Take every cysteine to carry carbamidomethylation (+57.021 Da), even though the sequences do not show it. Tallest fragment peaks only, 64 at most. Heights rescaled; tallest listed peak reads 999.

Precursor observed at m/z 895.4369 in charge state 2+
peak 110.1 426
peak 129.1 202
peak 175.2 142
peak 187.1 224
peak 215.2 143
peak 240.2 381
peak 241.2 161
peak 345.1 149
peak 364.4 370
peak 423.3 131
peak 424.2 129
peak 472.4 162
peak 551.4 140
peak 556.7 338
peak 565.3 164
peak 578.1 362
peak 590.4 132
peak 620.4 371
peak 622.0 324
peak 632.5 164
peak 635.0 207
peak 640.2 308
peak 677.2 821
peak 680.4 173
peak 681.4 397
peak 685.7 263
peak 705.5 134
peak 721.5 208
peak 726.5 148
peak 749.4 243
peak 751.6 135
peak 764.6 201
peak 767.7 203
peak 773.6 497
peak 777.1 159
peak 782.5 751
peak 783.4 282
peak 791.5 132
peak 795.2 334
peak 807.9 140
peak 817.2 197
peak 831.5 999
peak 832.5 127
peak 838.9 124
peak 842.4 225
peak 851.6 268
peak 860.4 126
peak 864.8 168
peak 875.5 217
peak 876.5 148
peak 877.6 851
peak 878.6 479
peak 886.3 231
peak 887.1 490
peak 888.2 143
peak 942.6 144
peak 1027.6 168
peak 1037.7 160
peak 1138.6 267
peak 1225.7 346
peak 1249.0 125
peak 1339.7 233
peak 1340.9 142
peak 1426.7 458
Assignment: LLHSNSTSSSASSASTPR
Match probability: 0.99
PTMs: none
Theoretical neutral mass: 1788.8602 Da
Precursor error: -0.5 ppm
Matched intensity: 22%
Cleavages seen: 8 of 17
Protein match: KH domain protein (TGME49_280370, S8GMW2)
Residues: 192-209
Organism: Toxoplasma gondii
Peaks accounted for:
immonium H: 110.1
y1: 175.2
b3: 364.4
a4 or y9-H2O++: 423.3
b5: 565.3
y7: 705.5
y16++: 782.5
y11: 1037.7
y12: 1138.6
y13: 1225.7
y14: 1339.7
y14 isotope: 1340.9
y15: 1426.7

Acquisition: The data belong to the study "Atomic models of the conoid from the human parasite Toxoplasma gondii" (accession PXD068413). Origin (species): Toxoplasma gondii. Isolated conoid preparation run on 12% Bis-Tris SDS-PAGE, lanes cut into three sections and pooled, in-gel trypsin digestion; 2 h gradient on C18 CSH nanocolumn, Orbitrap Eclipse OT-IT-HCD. The enzyme used for digestion was trypsin. The peptides were measured on Orbitrap Eclipse. Low-resolution MS/MS; allow 0.5 m/z on fragment masses.